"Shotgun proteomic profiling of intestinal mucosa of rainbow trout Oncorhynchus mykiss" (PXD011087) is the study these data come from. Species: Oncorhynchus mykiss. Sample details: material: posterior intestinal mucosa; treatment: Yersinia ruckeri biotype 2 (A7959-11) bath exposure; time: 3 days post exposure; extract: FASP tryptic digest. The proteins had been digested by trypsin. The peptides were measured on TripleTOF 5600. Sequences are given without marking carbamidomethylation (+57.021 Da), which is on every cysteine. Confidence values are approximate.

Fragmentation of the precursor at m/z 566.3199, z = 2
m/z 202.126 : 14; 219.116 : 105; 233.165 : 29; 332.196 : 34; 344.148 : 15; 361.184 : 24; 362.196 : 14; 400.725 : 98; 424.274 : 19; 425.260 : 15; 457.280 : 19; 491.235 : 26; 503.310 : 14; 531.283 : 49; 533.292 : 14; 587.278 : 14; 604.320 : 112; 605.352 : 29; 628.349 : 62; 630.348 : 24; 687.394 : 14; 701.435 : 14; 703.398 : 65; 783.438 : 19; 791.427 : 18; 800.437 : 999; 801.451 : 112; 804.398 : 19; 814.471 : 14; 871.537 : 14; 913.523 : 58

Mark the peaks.
491.24 -> y4, 604.32 -> y5 +L, 703.40 -> y6 +V, 800.44 -> y7 +P, 400.73 -> y7++, 913.52 -> y8 +I, 219.12 -> b2 +AF, 332.20 -> b3 +I, 457.28 -> int. FIPV

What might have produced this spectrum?
AFIPVLNMAR
How sure: 99%